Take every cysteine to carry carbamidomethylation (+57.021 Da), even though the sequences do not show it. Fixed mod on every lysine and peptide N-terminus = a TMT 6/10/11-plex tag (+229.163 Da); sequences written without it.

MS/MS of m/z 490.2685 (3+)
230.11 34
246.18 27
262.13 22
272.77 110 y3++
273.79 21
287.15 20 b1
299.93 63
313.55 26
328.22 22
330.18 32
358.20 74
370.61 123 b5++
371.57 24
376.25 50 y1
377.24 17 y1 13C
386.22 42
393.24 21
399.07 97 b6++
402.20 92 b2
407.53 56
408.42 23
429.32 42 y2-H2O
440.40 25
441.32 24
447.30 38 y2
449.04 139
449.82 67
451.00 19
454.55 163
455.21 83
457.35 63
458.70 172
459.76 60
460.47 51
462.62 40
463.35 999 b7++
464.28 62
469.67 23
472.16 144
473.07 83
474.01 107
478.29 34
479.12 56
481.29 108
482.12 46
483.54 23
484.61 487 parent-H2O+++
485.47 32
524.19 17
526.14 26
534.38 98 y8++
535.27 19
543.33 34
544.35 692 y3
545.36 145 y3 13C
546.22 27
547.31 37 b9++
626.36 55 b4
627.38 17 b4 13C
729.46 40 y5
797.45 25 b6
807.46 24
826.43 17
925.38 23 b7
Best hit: GDSHNGQPAK
Reliability: very high, 99%
Competing matches: none close
PTMs: only the fixed ones
Chemical formula: C56[13C]8H103N17[15N]2O20
Calculated mass: 1467.7836 Da
Mass error: +0.1 ppm
Species: Homo sapiens
Precursor neutral mass: 1467.784 Da
Stretches of unproven order: S3-H4

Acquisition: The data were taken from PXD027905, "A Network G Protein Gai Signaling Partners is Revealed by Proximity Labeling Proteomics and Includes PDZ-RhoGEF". Taxon: Homo sapiens. Proteolysis was carried out with trypsin. These are CID spectra acquired on Orbitrap Fusion. Fragment tolerance: 0.5 m/z.